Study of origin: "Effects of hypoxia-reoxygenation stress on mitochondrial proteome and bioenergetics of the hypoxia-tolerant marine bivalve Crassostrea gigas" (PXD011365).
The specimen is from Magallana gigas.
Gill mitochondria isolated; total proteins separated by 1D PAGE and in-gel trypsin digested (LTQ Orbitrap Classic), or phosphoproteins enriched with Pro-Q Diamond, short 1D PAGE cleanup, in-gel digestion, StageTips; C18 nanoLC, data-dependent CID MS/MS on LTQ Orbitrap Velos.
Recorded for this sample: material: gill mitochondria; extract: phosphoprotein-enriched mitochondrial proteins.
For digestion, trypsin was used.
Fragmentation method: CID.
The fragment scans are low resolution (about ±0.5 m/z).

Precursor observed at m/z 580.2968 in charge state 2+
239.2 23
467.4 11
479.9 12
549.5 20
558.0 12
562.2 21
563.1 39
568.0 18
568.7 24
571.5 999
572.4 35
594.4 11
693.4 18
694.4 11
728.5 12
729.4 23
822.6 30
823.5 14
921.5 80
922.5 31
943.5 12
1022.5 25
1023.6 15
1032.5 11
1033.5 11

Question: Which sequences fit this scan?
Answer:
1) HTVEVQYAGR [99%]

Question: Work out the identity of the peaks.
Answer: 822.6 -> y7 | 921.5 -> y8 | 1022.5 -> y9 | 239.2 -> b2 | 571.5 -> prec-H2O²⁺ | 823.5 -> y7 13C | 922.5 -> y8 13C | 1023.6 -> y9 13C